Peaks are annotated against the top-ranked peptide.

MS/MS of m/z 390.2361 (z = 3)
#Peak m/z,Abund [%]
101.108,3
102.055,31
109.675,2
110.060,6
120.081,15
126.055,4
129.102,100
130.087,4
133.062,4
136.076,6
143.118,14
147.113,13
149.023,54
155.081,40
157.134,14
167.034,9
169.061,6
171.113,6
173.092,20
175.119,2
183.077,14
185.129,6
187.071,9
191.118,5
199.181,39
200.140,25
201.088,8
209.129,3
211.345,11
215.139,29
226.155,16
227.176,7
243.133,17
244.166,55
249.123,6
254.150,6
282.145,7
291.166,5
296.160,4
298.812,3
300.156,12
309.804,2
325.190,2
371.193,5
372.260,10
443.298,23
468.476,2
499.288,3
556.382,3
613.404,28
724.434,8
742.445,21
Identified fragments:
147.113 y1 +K
244.166 y2 +P
372.260 y3 +K
443.298 y4 +A
556.382 y5 +L
613.404 y6 +G
742.445 y7 +E
201.088 b2 +EA
129.102 y1-H2O
130.087 y1-NH3
226.155 y2-H2O
724.434 y7-H2O
183.077 b2-H2O
296.160 b3-H2O
102.055 a1
173.092 a2
282.145 int IEG-H2O
300.156 int IEG
371.193 int EGLA
101.108 immonium K
Match: EALIEGLAKPK
How sure: 99%
Modified residues: none | Calculated monoisotopic mass: 1167.6863 Da | Matched intensity: 52% | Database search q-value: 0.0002 | Precursor neutral mass: 1167.686 Da | Order taken from the database: E1-A2

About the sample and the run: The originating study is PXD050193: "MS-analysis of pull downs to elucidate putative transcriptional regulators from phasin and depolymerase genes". Taxon: Cupriavidus necator H16. The sample: strain: Re2058/pCB113 (derived from H16); material: promoter pull-down eluate from crude protein extract; medium: mineral salts medium with canola oil and urea; treatment: promoter DNA pull-down. Protease for the digest: trypsin. Tandem mass spectra were obtained on Q Exactive HF. Fragment peaks have been charge-reduced to 1+ wherever their charge could be determined.